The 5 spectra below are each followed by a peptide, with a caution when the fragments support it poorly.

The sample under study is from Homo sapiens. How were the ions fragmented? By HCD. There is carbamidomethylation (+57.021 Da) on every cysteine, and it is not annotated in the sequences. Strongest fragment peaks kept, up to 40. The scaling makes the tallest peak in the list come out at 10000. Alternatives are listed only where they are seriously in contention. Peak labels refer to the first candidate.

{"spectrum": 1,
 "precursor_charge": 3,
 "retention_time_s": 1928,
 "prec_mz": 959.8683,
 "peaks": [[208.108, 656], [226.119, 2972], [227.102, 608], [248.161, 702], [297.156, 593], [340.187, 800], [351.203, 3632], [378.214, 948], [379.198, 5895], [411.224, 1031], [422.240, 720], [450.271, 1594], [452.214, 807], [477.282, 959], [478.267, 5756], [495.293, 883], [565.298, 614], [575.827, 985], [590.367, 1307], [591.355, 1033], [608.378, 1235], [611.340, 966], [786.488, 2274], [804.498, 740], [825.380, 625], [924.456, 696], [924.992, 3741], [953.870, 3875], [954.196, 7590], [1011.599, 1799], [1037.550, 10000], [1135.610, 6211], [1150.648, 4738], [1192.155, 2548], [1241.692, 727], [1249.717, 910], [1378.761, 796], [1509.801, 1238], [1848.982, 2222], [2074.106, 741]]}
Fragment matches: 248.161 y2, 411.224 y3, 611.340 y5, 1150.648 y10, 575.827 y10(2+), 1249.717 y11, 1378.761 y12, 1509.801 y13, 1848.982 y16, 924.992 y16(2+), 2074.106 y18, 1037.550 y18(2+), 1135.610 y20(2+), 1192.155 y21(2+), 1241.692 y22(2+), 226.119 b2, 297.156 b3, 495.293 b5, 608.378 b6, 804.498 b8, 208.108 b2-H2O, 378.214 b4-H2O, 379.198 b4-NH3, 477.282 b5-H2O, 478.267 b5-NH3, 590.367 b6-H2O, 591.355 b6-NH3, 786.488 b8-H2O, 1011.599 b10-H2O, 953.870 p-H2O(3+), 954.196 p-NH3(3+), 227.102 PE internal, 340.187 PEI internal, 422.240 PVPQ internal, 452.214 PQPE internal, 565.298 PQPEI internal
Possible peptides:
1. QPAVVLPVPQPEIMEVPKAKDTVYTK | very strong, 99%
Formula: C132H217N31O38S
Calculated monoisotopic mass: 2876.5722 Da
Mass error: +3.8 ppm
Explained intensity: 92%
Backbone bonds with an ion: 14 of 25
Protein's organism: Homo sapiens
Residues the ladder does not order: Q1-P2, P7-V8, P9-Q10, P11-I13, P17-D21, T22-V23, T25-K26

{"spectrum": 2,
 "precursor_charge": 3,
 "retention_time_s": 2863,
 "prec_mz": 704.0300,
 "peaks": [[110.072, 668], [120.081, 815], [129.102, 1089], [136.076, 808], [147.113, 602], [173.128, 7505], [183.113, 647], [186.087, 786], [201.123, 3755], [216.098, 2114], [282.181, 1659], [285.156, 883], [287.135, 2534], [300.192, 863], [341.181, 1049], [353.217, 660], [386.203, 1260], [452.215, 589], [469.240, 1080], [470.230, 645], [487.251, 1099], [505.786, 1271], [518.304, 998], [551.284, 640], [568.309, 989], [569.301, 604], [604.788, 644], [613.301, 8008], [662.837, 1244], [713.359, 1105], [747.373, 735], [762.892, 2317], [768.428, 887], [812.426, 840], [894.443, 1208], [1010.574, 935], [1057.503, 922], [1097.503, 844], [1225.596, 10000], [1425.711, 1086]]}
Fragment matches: 812.426 y14(2+), 201.123 b2, 487.251 b5, 183.113 b2-H2O, 469.240 b5-H2O, 470.230 b5-NH3, 568.309 b6-H2O, 569.301 b6-NH3, 768.428 b8-H2O, 173.128 a2, 282.181 VVT-H2O internal, 285.156 NAV internal, 287.135 TNA internal, 300.192 VVT internal, 386.203 VTNA internal, 120.081 Imm-F, 136.076 Imm-Y
Possible peptides:
1. TVTNAVVTVPAYFNDSQRQ | weak, 60%
2. something else | weak, 40%

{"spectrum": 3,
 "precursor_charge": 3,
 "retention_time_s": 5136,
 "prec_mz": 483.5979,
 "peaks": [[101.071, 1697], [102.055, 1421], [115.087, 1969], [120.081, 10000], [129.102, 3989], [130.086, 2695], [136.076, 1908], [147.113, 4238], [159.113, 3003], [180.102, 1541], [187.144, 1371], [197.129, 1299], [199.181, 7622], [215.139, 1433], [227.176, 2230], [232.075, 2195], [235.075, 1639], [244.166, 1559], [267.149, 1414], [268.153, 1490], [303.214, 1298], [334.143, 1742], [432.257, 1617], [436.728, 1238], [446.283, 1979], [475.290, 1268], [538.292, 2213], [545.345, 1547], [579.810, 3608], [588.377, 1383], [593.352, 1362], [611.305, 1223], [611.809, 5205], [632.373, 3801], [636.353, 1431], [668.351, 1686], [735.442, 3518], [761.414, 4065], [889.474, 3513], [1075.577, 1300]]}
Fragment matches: 147.113 y1, 303.214 y2, 432.257 y3, 545.345 y4, 632.373 y5, 761.414 y6, 889.474 y7, 1075.577 y9, 538.292 y9(2+), 611.809 y10(2+), 668.351 y11(2+), 227.176 b2, 129.102 y1-H2O, 130.086 y1-NH3, 436.728 y7-NH3(2+), 579.810 y10-CH4SO(2+), 636.353 y11-CH4SO(2+), 199.181 a2, 235.075 M(ox)S internal, 334.143 M(ox)SV internal, 101.071 Imm-Q, 102.055 Imm-E
Possible peptides:
1. LLM(ox)SVQESLERK | very strong, 99%
Formula: C61H109N17O21S
Calculated monoisotopic mass: 1447.7705 Da
Mass error: +1.0 ppm
Explained intensity: 60%
Backbone bonds with an ion: 10 of 11
Protein's organism: Homo sapiens
Residues the ladder does not order: S4-V5

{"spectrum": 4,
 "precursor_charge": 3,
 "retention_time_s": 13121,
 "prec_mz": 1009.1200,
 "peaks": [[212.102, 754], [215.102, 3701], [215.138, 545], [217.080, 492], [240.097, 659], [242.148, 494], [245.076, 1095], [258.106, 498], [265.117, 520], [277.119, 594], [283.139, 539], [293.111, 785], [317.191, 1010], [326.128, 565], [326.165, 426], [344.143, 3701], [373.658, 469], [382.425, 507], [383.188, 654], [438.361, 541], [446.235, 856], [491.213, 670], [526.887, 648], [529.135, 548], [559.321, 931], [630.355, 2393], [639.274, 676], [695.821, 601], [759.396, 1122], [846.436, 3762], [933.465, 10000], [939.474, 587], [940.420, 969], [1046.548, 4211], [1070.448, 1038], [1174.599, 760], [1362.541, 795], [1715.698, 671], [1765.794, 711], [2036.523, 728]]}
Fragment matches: 317.191 y3, 446.235 y4, 559.321 y5, 630.355 y6, 759.396 y7, 846.436 y8, 933.465 y9, 1046.548 y10, 1174.599 y11, 940.420 y17-NH3(2+), 217.080 SE internal, 240.097 EQ-H2O internal, 242.148 QL internal, 245.076 DE internal, 258.106 EQ internal, 265.117 EY-CO internal, 277.119 EF internal, 293.111 EY internal, 326.128 GHM internal
Possible peptides:
1. (ac)-DEFPLCGHMVSDEYEQLSSEALEAAR | strong, 90%
Formula: C128H193N33O48S2
Calculated monoisotopic mass: 3024.3117 Da
Mass error: +8.7 ppm
Explained intensity: 62%
Backbone bonds with an ion: 9 of 25
Protein's organism: Homo sapiens
Residues the ladder does not order: D1-E15, A24-R26

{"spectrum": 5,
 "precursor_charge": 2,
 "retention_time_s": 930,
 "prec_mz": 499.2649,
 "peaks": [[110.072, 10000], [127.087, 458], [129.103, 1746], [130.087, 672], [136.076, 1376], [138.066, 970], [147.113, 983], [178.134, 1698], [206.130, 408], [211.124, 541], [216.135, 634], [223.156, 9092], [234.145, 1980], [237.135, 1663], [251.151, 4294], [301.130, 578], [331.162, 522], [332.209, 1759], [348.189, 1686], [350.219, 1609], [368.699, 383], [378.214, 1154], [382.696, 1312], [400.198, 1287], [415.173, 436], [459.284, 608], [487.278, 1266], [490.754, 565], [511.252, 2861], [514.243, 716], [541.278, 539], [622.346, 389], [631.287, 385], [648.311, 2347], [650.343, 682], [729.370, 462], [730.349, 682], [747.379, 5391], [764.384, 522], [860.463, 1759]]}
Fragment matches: 147.113 y1, 234.145 y2, 348.189 y3, 511.252 y4, 648.311 y5, 747.379 y6, 860.463 y7, 251.151 b2, 350.219 b3, 487.278 b4, 650.343 b5, 764.384 b6, 382.696 b6(2+), 129.103 y1-H2O, 130.087 y1-NH3, 216.135 y2-H2O, 331.162 y3-NH3, 631.287 y5-NH3, 729.370 y6-H2O, 730.349 y6-NH3, 332.209 b3-H2O, 223.156 a2, 459.284 a4, 622.346 a5, 490.754 p-NH3(2+), 237.135 VH internal, 301.130 HY internal, 400.198 VHY internal, 415.173 HYN internal, 514.243 VHYN internal, 110.072 Imm-H, 136.076 Imm-Y
Possible peptides:
1. HIVHYNSK | very strong, 99%
Formula: C45H68N14O12
Calculated monoisotopic mass: 996.5141 Da
Mass error: +1.1 ppm
Explained intensity: 91%
Backbone bonds with an ion: 7 of 7
Protein's organism: Homo sapiens
Residues the ladder does not order: none